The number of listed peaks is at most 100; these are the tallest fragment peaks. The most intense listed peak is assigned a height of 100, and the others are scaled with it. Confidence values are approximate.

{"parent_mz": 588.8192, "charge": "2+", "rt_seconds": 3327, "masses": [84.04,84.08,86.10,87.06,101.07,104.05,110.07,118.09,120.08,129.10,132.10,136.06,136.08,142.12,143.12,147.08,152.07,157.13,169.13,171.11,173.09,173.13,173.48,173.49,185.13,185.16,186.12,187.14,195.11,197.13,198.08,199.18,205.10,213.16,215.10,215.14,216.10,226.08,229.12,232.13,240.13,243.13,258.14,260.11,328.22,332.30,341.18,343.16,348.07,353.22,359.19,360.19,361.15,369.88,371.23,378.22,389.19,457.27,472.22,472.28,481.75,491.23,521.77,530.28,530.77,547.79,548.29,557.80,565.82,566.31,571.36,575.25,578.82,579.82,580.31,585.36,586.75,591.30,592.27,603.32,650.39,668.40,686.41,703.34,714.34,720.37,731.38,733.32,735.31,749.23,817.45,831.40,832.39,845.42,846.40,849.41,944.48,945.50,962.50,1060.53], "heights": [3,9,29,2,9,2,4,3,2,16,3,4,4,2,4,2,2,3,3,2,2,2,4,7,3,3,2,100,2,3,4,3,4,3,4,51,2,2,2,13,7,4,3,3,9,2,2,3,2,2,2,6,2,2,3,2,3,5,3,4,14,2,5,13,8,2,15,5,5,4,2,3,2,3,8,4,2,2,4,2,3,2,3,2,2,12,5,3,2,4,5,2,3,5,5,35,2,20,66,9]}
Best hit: TLIEKTMQNV 99%
Modified residues: none
Formula: C50H89N13O17S
Calculated monoisotopic mass: 1175.6220 Da
Precursor error: +1.6 ppm
Explained intensity: 72%
From protein: Transferrin receptor protein 1 (TFRC, P02786)
Protein positions: 504-513
Measured neutral mass: 1175.624 Da
Residues whose order the peaks leave open: T1-L2
Fragment ions:
  84.04 Imm-E-H2O
  84.08 Imm-K-NH3
  86.10 Imm-L/I
  87.06 Imm-N
  101.07 Imm-Q
  104.05 Imm-M
  118.09 y1
  187.14 a2
  197.13 b2-H2O
  215.10 y2-NH3
  215.14 b2
  232.13 y2
  240.13 internal EK-H2O
  243.13 internal IE
  258.14 internal EK
  260.11 internal MQ
  328.22 b3
  341.18 internal EKT-H2O
  343.16 y3-NH3
  353.22 internal IEK-H2O
  359.19 internal EKT
  360.19 y3
  361.15 internal TMQ
  371.23 internal IEK
  457.27 b4
  472.28 internal IEKT
  481.75 y8 2+
  491.23 y4
  521.77 b9-NH3 2+
  530.28 b9 2+
  575.25 y5-NH3
  579.82 p-H2O 2+
  580.31 p-NH3 2+
  585.36 b5
  592.27 y5
  668.40 b6-H2O
  686.41 b6
  703.34 y6-NH3
  720.37 y6
  817.45 b7
  831.40 y7-H2O
  832.39 y7-NH3
  849.41 y7
  944.48 y8-H2O
  945.50 b8
  962.50 y8

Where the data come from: This one is from Homo sapiens. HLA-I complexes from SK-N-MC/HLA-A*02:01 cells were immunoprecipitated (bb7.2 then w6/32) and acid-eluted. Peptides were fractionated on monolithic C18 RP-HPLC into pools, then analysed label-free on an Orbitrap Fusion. Recorded for this sample: run type: fraction series; strain: SK-N-MC expressing HLA-A*02:01; material: cells; health: Ewing sarcoma; treatment: interferon gamma; dose: 100 IU/mL; time: 24 h; extract: HLA class I peptides (bb7.2 immunoprecipitation); fraction: 9. The samples were not digested with a protease. Peptides were fragmented with HCD and the spectra were recorded on Orbitrap Fusion.